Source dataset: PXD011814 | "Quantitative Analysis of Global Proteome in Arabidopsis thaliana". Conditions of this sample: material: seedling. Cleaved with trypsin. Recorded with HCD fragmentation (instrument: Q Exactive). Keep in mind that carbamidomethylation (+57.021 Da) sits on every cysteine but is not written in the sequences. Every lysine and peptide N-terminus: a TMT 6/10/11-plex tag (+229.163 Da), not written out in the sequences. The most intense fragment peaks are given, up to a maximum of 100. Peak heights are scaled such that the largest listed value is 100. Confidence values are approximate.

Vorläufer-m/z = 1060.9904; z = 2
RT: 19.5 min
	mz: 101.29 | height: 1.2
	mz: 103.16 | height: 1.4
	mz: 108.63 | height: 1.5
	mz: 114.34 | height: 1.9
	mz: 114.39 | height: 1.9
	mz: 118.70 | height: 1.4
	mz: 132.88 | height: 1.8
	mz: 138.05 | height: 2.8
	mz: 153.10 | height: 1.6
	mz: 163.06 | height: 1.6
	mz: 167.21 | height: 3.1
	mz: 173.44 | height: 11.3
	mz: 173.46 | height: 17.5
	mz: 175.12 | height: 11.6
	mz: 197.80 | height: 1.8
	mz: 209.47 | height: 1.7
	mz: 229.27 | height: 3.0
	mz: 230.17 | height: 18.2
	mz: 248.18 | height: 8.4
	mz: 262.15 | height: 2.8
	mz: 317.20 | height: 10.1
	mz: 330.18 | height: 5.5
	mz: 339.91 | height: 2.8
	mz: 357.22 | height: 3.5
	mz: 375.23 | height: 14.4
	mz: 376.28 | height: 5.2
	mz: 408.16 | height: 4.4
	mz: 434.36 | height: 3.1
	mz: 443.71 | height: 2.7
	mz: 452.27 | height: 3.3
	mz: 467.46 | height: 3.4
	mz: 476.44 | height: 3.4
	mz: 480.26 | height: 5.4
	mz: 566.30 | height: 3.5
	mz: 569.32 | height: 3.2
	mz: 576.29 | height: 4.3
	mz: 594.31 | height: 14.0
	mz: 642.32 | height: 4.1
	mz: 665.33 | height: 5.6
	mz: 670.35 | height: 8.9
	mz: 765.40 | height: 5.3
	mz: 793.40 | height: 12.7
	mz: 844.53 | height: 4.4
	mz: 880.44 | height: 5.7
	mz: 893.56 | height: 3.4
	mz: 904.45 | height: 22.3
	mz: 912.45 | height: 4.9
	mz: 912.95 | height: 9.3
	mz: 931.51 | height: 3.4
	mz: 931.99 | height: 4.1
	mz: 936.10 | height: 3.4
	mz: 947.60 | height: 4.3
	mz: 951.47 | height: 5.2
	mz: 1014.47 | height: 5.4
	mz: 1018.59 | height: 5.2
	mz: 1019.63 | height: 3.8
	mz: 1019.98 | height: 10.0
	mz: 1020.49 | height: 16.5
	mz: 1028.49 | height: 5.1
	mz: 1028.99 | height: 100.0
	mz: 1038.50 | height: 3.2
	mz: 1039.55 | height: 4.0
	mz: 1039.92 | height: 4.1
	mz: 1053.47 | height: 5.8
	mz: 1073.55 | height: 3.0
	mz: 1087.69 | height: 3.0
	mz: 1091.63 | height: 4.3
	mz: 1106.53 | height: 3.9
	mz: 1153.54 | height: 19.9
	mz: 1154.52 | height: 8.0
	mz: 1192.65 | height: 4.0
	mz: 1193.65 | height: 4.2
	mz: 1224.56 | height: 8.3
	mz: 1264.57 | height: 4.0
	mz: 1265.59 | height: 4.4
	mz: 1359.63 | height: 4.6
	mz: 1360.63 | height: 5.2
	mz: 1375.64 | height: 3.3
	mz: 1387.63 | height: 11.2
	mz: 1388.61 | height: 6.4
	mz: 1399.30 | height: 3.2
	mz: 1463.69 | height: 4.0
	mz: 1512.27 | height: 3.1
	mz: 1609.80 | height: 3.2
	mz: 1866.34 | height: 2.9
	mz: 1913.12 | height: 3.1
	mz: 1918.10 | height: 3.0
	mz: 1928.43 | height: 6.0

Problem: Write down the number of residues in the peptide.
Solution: 17 residues in total.

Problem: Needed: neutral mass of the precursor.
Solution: From (m/z − 1.00728) × 2 we get 2119.966 Da.

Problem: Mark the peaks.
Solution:
175.12: y1 +R
262.15: y2 +S
375.23: y3 +I
317.20: b1 +S
480.26: b2 +Y
594.31: b3 +N
665.33: b4 +A
793.40: b5 +Q
880.44: b6 +S
951.47: b7 +A
1038.50: b8 +S
1153.54: b9 +D
1224.56: b10 +A
1387.63: b11 +Y
357.22: y3-H2O
670.35: y6-CH4SO
904.45: y8-CH4SO
1264.57: y12-CH4SO
576.29: b3-H2O
1020.49: b8-H2O
452.27: a2
566.30: a3
765.40: a5
1359.63: a11
1028.99: prec-CH4SO(2+)
230.17: cleaved tag
1265.59: y12-CH4SO 13C
1360.63: a11 13C

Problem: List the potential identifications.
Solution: SYNAQSASDAYPM[Oxidation]DISR
Probability: 99%

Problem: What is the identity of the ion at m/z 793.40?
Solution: m/z 793.40 = b5; the first 5 residues (SYNAQ), charge 1+.

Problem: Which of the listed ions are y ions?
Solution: y1, y2 and y3.

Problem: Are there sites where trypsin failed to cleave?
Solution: None were missed.